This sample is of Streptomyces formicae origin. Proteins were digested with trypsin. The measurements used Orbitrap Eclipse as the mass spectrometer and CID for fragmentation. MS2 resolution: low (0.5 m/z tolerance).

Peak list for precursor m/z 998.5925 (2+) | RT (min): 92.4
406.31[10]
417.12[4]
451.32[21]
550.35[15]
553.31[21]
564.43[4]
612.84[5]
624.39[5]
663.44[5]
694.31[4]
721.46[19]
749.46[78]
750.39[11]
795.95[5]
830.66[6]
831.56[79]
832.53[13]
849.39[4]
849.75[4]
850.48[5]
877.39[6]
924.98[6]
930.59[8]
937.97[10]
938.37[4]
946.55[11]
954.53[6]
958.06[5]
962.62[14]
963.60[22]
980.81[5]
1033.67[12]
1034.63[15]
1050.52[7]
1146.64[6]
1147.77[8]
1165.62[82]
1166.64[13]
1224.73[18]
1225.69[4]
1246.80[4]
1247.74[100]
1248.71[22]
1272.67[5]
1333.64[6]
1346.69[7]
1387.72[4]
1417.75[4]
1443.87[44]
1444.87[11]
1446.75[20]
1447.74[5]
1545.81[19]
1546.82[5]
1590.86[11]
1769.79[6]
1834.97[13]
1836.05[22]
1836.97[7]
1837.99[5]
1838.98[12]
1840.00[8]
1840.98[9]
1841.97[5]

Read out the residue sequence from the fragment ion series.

Precursor record: m/z 998.5925 | charge 2+ | neutral mass 1995.170 Da.

y ladder as read from the C-terminus, with water plus a proton (19.018) as the base:
y1 451.32: +432.30 = K(+304.21)
y2 550.35: +99.03 = V
y3 663.44: +113.09 = L/I
y5 831.56: +168.12 = a gap that fits A + P (order open)
y6 946.55: +114.99 = D
y? 1247.74: +301.19 = a gap that fits D + W (order open)
y? 1346.69: +98.95 = V
y? 1443.87: +97.18 = P
y? 1590.86: +146.99 = F
Delta mass, final y ion to intact peptide (MH+): 405.32 = T with the terminal +304.21

b-ion series, N-terminus onward, starting at 1.007 (a proton):
b1 406.31: +405.30 = T with the terminal +304.21
b2 553.31: +147.00 = F
b4 749.46: +196.15 = a gap that fits P + V (order open)
b? 1050.52: +301.06 = a gap that fits D + W (order open)
b? 1165.62: +115.10 = D
b? 1333.64: +168.02 = a gap that fits A + P (order open)
b? 1446.75: +113.11 = L/I
b? 1545.81: +99.06 = V
From the last b ion to the whole peptide (MH+ - H2O): 432.36 = K(+304.21)

Partial sequence: [TMTpro]-TFPV[301.06]D[168.02]LVK[TMTpro]. Mass does not tell L from I, so L stands for either.

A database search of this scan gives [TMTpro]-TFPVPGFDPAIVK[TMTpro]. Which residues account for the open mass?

301.06 = PGF (calculated 301.143)
168.02 = PA (calculated 168.090)
Total: 1995.169 Da calculated, 1995.170 Da from the precursor.

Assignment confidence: 99%
Annotation: b(1) = 406.31 | y(1) = 451.32 | y(2) = 550.35 | b(2) = 553.31 | y(9)++ = 624.39 | y(3) = 663.44 | a(4) = 721.46 | b(4) = 749.46 | b(4) isotope = 750.39 | y(12)++ = 795.95 | y(5) = 831.56 | y(5) isotope = 832.53 | y(6) = 946.55 | b(7) = 1050.52 | b(8) = 1165.62 | b(8) isotope = 1166.64 | y(9) = 1247.74 | y(9) isotope = 1248.71 | b(10) = 1333.64 | y(10) = 1346.69 | y(11) = 1443.87 | y(11) isotope = 1444.87 | b(11) = 1446.75 | b(11) isotope = 1447.74 | b(12) = 1545.81 | b(12) isotope = 1546.82 | y(12) = 1590.86